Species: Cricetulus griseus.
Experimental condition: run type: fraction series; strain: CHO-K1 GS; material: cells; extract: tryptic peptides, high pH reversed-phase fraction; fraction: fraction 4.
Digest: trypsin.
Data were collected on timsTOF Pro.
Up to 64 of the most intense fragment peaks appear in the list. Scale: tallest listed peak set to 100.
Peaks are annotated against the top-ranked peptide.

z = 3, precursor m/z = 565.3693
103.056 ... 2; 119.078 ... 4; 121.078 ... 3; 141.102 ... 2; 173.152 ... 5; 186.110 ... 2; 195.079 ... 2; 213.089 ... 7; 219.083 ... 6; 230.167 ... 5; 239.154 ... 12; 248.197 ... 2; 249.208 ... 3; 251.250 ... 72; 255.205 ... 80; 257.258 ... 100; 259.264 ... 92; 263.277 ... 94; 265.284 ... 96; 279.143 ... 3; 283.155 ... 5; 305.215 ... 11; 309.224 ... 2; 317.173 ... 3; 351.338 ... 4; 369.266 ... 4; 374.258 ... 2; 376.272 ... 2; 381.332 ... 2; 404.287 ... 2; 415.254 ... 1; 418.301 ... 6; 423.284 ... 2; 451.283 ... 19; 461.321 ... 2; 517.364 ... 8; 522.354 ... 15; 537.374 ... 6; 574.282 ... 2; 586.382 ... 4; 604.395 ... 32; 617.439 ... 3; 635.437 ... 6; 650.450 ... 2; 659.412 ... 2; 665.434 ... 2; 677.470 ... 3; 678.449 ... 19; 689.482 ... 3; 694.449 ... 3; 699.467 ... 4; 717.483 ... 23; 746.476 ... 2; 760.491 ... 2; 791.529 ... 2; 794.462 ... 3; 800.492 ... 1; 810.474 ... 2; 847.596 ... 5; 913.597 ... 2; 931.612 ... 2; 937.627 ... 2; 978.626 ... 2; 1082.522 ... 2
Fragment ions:
y2 522.354
y3 635.437
b1 418.301
b2 517.364
b3 604.395
b4 717.483
b6 931.612
y4-NH3 746.476
b3-H2O 586.382
b4-H2O 699.467
b6-H2O 913.597
a4 689.482
intact tag 305.215
Hits:
- [TMTpro]-LVSLITQLAK[TMTpro] (confidence 90%)
Modified residues: a TMTpro tag on the N-terminus and a TMTpro tag on K10
Chemical formula: C66[13C]14H142N14[15N]4O20
Theoretical neutral mass: 1693.0999 Da
Matched intensity: 14%
Cleavages seen: 7 of 9
Organism: Cricetulus griseus
Measured neutral mass: 1693.086 Da